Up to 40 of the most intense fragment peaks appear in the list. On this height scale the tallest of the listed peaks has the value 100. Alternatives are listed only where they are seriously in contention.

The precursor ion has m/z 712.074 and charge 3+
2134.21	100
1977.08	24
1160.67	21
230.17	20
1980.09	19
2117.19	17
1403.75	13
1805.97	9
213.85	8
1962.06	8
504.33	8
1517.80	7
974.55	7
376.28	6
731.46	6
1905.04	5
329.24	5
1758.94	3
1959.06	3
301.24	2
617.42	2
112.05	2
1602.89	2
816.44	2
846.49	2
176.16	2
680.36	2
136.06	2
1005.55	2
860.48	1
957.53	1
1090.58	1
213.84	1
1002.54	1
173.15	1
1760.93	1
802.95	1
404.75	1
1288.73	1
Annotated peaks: 230.17: whole tag | 301.24: a1 | 329.24: b1 | 376.28: y1 | 504.33: y2 | 617.42: y3 | 731.46: y4 | 846.49: y5 | 957.53: y6-NH3 | 974.55: y6 | 1160.67: b7 | 1288.73: b8 | 1403.75: b9 | 1517.80: b10 | 1758.94: b12 | 1805.97: y12 | 2134.21: prec
Suggested sequence: (tmt)-VSGNK(tmt)TDQDNIQK(tmt) [99%]
Mods: a TMT 6/10/11-plex tag on the N-terminus, a TMT 6/10/11-plex tag on K5 and a TMT 6/10/11-plex tag on K13; Elemental formula: C82[13C]12H159N22[15N]3O30; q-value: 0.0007; Protein: Rho GTPase-activating protein 5 (ARHGAP5, Q13017); Taxon: Homo sapiens; Observed mass: 2133.200 Da; Order not fixed by the main ion series: S2-D7

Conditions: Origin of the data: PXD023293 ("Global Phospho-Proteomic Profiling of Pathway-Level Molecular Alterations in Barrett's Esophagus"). Sampled organism(s): Homo sapiens. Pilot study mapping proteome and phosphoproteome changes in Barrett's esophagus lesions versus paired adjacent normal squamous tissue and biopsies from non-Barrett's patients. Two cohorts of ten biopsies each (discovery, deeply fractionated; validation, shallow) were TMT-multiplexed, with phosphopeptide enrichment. Sample conditions: material: esophageal biopsy; multiplexed: Barrett's esophagus, paired adjacent normal and non-Barrett's control biopsies. Proteolytic enzyme: trypsin. For these measurements the instrument was Q Exactive HF-X. Fragments with a clear isotope pattern were recalculated as singly charged ions.